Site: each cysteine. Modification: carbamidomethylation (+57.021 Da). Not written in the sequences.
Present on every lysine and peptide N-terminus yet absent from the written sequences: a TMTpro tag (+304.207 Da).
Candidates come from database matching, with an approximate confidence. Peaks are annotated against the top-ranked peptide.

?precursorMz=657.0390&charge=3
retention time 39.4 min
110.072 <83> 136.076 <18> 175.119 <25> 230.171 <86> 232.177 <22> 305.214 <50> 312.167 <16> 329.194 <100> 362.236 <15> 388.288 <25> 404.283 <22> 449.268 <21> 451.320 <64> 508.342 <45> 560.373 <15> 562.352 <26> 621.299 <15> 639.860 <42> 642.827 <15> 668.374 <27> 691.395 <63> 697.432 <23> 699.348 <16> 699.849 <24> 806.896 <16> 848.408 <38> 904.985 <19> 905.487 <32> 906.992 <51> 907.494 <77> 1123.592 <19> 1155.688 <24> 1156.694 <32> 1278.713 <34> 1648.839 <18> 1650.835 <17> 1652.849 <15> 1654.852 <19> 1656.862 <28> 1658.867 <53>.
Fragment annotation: 175.119 [y1] | 329.194 [y3] | 621.299 [y5] | 1278.713 [y8] | 639.860 [y8²⁺] | 362.236 [b1] | 449.268 [b2] | 562.352 [b3] | 691.395 [b4] | 312.167 [y3-NH3] | 136.076 [Imm-Y] | 305.214 [tag ion]
Putative IDs:
  GSLEPQKYEGPR [0.99]
Mods: only the fixed ones
Monoisotopic mass: 1968.0926 Da
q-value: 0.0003
Neutral mass: 1968.095 Da

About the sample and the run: This sample is of Arabidopsis thaliana origin. Sample details: material: seedlings; medium: MS solid medium. Protein cleavage by trypsin. How were the spectra acquired? On Q Exactive HF, using HCD.